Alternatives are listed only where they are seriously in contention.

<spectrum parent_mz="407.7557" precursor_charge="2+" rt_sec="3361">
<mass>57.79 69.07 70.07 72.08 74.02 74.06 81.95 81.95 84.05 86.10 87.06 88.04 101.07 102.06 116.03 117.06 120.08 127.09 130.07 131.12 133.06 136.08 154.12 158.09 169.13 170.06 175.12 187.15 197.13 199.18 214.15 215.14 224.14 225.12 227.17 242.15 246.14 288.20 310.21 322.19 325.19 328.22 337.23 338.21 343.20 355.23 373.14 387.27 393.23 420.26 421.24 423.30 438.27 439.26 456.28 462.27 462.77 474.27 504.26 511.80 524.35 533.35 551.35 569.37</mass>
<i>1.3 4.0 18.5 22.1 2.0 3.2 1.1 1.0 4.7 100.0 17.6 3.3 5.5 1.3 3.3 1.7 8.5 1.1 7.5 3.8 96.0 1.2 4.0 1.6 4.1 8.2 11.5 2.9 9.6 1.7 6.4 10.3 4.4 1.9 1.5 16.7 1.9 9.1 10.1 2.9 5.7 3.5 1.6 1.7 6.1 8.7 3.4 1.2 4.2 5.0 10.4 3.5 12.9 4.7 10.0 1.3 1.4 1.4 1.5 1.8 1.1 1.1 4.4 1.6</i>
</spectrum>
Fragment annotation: y1 +N = 133.06 | y2 +I = 246.14 | b2 +QL = 242.15 | b3 +I = 355.23 | b4 +T = 456.28 | b5 +L = 569.37 | y1-NH3 = 116.03 | b2-H2O = 224.14 | b2-NH3 = 225.12 | b3-H2O = 337.23 | b3-NH3 = 338.21 | b4-H2O = 438.27 | b5-H2O = 551.35 | a1 = 101.07 | a2 = 214.15 | int. IT-CO = 187.15 | int. IT-H2O = 197.13 | int. LI-CO = 199.18 | int. IT = 215.14 | int. LI = 227.17 | int. LIT-H2O = 310.21 | int. LIT = 328.22 | immonium T = 74.06 | immonium Q-NH3 = 84.05 | immonium L/I = 86.10 | immonium N = 87.06
Top candidate: QLITLIN (98%)
PTMs: none | Calculated mass: 813.4960 Da | Organism: Frankia alni | Measured neutral mass: 813.497 Da | Order not fixed by the main ion series: Q1-L2

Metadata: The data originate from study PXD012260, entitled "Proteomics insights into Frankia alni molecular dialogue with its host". Taxon: Frankia alni ACN14a. Sample conditions: strain: ACN14a. Peptides were generated by digestion with trypsin. The measurements were made on Q Exactive.